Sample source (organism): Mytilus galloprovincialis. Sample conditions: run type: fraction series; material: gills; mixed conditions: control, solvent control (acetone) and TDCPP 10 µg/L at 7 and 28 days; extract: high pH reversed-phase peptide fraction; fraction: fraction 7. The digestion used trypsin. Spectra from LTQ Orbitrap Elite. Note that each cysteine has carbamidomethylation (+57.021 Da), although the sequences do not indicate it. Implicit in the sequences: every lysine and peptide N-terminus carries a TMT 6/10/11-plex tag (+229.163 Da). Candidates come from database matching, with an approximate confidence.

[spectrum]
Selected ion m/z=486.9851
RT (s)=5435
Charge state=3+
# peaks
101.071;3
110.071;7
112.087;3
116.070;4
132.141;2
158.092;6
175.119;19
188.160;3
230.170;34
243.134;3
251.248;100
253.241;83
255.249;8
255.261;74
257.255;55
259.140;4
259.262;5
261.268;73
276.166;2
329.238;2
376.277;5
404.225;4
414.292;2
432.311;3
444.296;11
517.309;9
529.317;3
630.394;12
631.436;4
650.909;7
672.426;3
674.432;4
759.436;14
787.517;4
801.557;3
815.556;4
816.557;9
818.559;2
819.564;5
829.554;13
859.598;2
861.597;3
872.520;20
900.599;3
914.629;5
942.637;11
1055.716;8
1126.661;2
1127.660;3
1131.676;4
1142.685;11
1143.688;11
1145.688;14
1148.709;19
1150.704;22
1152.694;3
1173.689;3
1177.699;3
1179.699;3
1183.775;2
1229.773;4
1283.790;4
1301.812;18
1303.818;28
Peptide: KIEILQTR
How sure: 0.99
Also possible: none found
Monoisotopic mass: 1457.9335 Da; Share of listed intensity explained: 20%; Bonds covered: 7 of 7; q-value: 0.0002; Source protein: ODAD1 central coiled coil region domain-containing protein (MGAL_10B011298, A0A8B6CX54); Residues: 124-131; Organism: Mytilus galloprovincialis; Precursor neutral mass: 1457.933 Da
Marked peaks: [(101.071, "imm Q"), (112.087, "imm R-NH3"), (158.092, "y1-NH3"), (175.119, "y1"), (230.170, "whole tag"), (259.140, "y2-NH3"), (276.166, "y2"), (404.225, "y3"), (517.309, "y4"), (630.394, "y5"), (759.436, "y6"), (801.557, "a3"), (829.554, "b3"), (872.520, "y7"), (942.637, "b4"), (1055.716, "b5"), (1183.775, "b6")]